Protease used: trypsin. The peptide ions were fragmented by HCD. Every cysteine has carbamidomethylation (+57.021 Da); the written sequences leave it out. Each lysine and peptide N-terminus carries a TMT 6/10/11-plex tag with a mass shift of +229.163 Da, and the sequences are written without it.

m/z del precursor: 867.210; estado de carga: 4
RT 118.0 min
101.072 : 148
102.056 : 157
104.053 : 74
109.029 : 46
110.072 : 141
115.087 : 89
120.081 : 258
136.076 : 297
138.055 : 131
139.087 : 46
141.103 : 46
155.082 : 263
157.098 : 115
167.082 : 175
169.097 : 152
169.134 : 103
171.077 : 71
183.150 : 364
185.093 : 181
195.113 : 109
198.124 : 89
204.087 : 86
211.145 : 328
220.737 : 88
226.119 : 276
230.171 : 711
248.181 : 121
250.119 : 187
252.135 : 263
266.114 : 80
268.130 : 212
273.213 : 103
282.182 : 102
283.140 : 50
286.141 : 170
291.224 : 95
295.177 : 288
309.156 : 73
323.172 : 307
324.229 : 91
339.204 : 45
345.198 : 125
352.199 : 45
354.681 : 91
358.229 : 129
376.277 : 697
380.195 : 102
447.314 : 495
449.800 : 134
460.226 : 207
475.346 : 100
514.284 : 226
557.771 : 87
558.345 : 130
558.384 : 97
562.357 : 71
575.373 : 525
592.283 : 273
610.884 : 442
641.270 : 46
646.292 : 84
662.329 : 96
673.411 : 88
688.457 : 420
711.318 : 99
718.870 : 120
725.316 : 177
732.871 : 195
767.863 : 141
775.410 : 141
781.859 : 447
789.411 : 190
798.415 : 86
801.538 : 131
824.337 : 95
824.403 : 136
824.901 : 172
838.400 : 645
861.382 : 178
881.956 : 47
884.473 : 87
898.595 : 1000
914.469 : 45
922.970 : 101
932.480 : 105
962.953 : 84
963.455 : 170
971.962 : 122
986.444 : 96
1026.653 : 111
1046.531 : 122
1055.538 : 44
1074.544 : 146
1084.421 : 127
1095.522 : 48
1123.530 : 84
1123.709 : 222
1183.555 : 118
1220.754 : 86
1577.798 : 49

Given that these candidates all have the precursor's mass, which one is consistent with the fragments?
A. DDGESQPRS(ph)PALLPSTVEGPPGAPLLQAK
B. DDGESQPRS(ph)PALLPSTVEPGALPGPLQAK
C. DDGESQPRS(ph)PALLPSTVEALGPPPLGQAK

Answer: A

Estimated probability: 95%
Assigned peaks: y1 at 376.277 | y2 at 447.314 | y3 at 575.373 | y4 at 688.457 | y5 at 801.538 | y6 at 898.595 | y6^2 at 449.800 | y8 at 1026.653 | y9 at 1123.709 | y9^2 at 562.357 | y10 at 1220.754 | y10^2 at 610.884 | b1 at 345.198 | b2 at 460.226 | b4 at 646.292 | b6 at 861.382 | b8^2 at 557.771 | b9^2 at 641.270 | b11^2 at 725.316 | b12^2 at 781.859 | b13^2 at 838.400 | b19^2 at 1123.530 | y3-NH3 at 558.345 | b9-H3PO4 at 1183.555 | b9-H3PO4^2 at 592.283 | b12-H3PO4^2 at 732.871 | b13-H3PO4^2 at 789.411 | b16-H2O^2 at 971.962 | b19-H3PO4^2 at 1074.544 | PA-CO internal at 141.103 | GP internal at 155.082 | PS-CO internal at 157.098 | PS-H2O internal at 167.082 | PA internal at 169.097 | LP-CO internal at 183.150 | PS internal at 185.093 | PP internal at 195.113 | QP-CO internal at 198.124 | LP internal at 211.145 | QP internal at 226.119 | GPP internal at 252.135 | PST-H2O internal at 268.130 | PAL internal at 282.182 | PST internal at 286.141 | GPPG internal at 309.156 | PPGA internal at 323.172 | LLP internal at 324.229 | GAPL internal at 339.204 | immonium Q at 101.072 | immonium E at 102.056 | whole tag at 230.171